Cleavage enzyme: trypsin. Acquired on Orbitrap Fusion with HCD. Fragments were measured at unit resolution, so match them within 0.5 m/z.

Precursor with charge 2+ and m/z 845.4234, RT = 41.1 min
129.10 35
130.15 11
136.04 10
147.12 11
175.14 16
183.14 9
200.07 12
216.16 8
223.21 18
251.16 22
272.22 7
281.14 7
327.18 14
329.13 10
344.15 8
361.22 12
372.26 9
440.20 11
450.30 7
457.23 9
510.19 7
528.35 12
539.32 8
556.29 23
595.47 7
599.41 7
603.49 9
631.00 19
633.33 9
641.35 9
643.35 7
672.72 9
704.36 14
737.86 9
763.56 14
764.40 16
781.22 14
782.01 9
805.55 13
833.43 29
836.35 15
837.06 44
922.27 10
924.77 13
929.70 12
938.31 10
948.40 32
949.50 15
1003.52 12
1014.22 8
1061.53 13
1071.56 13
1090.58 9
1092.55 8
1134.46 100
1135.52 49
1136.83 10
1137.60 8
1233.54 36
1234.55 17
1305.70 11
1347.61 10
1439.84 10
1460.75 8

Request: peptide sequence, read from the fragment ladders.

Precursor m/z 845.4234 at 2+ works out to 1688.832 Da neutral mass.

y ions, from the C-terminus, starting at water plus a proton (19.018):
y1 175.14: +156.12 = R
y2 361.22: +186.08 = W
y ion 633.33: +272.11 = an open gap
y ion 704.36: +71.03 = A
y ion 833.43: +129.07 = E
y ion 948.40: +114.97 = D
y ion 1134.46: +186.06 = W
y ion 1233.54: +99.08 = V
y ion 1460.75: +227.21 = possibly A + R, or K/Q + V, or L/I + N (order not shown)
The gap from the last y ion to the whole peptide (MH+) is 229.09, which corresponds to possibly D + N, or K/Q + T (order not shown)

b series, read from the N-terminus, beginning at a proton (1.007):
b ion 344.15: +343.14 = an open gap
b ion 457.23: +113.08 = L/I
b ion 556.29: +99.06 = V

Joining the ladders at b 344.15 and y 1460.75: 114.05 = N

From these steps alone: [gap 229.09]NLVWDEA[gap 272.11]WR. L = Leu or Ile.

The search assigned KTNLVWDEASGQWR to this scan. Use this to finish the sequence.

229.09 = KT (calculated 229.143)
272.11 = SGQ (calculated 272.112)
Total: 1688.827 Da calculated, 1688.832 Da from the precursor.

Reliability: very high
Peak labels:
mz,ion
175.14,y1
361.22,y2
633.33,y5
704.36,y6
833.43,y7
948.40,y8
1134.46,y9
1233.54,y10
1460.75,y12
344.15,b3
457.23,b4
556.29,b5
327.18,b3-NH3
440.20,b4-NH3
539.32,b5-NH3
528.35,a5 or y4-H2O
836.35,precursor-H2O^2
949.50,y8 M+1
1135.52,y9 M+1
1234.55,y10 M+1